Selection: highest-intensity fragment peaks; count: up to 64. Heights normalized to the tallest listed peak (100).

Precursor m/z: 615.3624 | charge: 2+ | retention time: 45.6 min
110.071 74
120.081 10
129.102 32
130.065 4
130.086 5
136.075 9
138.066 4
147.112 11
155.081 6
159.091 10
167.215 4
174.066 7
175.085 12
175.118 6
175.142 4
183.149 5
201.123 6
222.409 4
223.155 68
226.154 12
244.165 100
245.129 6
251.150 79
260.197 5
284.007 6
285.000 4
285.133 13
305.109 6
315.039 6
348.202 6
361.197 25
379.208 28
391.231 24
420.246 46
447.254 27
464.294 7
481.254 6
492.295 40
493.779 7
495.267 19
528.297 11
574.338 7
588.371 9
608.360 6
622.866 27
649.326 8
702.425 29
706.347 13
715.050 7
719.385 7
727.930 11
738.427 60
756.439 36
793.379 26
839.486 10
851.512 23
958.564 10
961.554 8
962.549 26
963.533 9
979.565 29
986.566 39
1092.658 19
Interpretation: HLQIPIHFPK
Certainty: 0.99
Molecular formula: C60H92N16O12
Calculated mass: 1228.7081 Da
Precursor error: +1.8 ppm
Matched intensity: 73%
From protein: Glutathione S-transferase kappa 1 (GSTK1, Q9Y2Q3)
Species: Homo sapiens
Order not fixed by the main ion series: P5-I6
Marked peaks: 244.165 = y2, 251.150 = b2, 110.071 = H immonium, 223.155 = a2, 738.427 = y6, 420.246 = b7++, 492.295 = b4, 986.566 = b8, 129.102 = y1-H2O, 702.425 = b6, 979.565 = y8, 379.208 = b3, 962.549 = y8-NH3, 361.197 = b3-H2O, 391.231 = y3, 851.512 = y7, 1092.658 = y9, 495.267 = internal-PIHF, 285.133 = internal-HF, 226.154 = y2-H2O, 147.112 = y1, 528.297 = y4, 120.081 = F immonium, 958.564 = a8, 839.486 = b7, 464.294 = a4, 493.779 = b8++, 245.129 = internal-FP, 348.202 = internal-PIH, 130.086 = y1-NH3

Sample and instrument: Taxon: Homo sapiens. Note that fragmentation was by HCD.